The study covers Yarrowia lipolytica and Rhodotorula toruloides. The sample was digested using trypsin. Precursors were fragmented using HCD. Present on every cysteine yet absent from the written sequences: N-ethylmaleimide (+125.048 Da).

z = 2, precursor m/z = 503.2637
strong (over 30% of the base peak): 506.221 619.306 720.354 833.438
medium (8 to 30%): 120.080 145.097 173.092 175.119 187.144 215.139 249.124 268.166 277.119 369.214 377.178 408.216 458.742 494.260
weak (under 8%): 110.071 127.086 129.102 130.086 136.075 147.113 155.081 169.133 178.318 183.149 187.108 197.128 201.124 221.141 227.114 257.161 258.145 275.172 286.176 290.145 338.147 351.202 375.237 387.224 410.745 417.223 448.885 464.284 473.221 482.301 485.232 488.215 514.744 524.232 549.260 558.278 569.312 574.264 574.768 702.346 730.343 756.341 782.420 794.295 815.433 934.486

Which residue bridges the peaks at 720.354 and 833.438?
A gap of 113.084 fits leucine or isoleucine (L/I), residue mass 113.084.

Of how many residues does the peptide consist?
9 residues.

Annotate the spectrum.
[(145.097, "a2"), (155.081, "b2-H2O"), (173.092, "b2"), (175.119, "y1"), (187.144, "int TL-CO"), (197.128, "int TL-H2O"), (215.139, "int TL"), (268.166, "b3-H2O"), (286.176, "b3"), (290.145, "y2"), (369.214, "b4-H2O"), (377.178, "y3"), (387.224, "b4"), (408.216, "y7-H2O^2+"), (417.223, "y7^2+"), (458.742, "y8-H2O^2+"), (482.301, "b5-H2O"), (488.215, "y4-H2O"), (494.260, "precursor-H2O^2+"), (506.221, "y4"), (619.306, "y5"), (702.346, "y6-H2O"), (720.354, "y6"), (815.433, "y7-H2O"), (833.438, "y7"), (934.486, "y8")]

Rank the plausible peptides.
ATLTLESDR [confident, 99%]